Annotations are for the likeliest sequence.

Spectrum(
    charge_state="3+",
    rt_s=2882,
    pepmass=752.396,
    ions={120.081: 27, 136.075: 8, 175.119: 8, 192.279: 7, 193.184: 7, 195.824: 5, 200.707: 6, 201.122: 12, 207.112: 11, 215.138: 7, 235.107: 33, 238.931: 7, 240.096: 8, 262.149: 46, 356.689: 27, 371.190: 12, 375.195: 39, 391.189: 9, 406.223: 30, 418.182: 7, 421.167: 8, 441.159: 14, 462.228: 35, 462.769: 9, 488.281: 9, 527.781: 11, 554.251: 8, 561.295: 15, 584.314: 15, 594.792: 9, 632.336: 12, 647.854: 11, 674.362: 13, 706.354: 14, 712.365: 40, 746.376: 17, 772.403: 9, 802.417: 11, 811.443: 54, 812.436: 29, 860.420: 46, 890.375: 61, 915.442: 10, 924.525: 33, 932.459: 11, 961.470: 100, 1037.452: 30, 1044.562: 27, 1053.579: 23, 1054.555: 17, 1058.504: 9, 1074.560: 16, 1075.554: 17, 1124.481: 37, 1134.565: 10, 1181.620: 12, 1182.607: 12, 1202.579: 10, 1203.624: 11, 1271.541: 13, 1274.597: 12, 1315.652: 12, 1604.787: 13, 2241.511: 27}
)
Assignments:
ion	m/z
y1 +R	175.119
y2 +S	262.149
y3 +E	391.189
y4 +A	462.228
y5 +V	561.295
y6 +A	632.336
y7 +N	746.376
y8 +N	860.420
y9 +T	961.470
y10 +L	1074.560
y14^2	772.403
b5	584.314
b6 +Q	712.365
b6^2	356.689
b7 +V	811.443
b7^2	406.223
b8 +L	924.525
b8^2	462.769
b9 +E	1053.579
b10 +Q	1181.620
b11^2 +L	647.854
b14^2 +TNN	812.436
LT internal	215.138
LEQ internal	371.190
y10 isotope	1075.554
Shortlist:
* QREAVQVLEQLTNNAVAESR (confidence 99%)
Modified residues: none; Calculated mass: 2254.1666 Da; Share of listed intensity explained: 52%; Bond coverage: 15 of 19; Taxon: Homo sapiens; Neutral mass: 2254.166 Da

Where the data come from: The origin of the sample is Homo sapiens. Digestion enzyme: trypsin. Precursor fragmentation: HCD.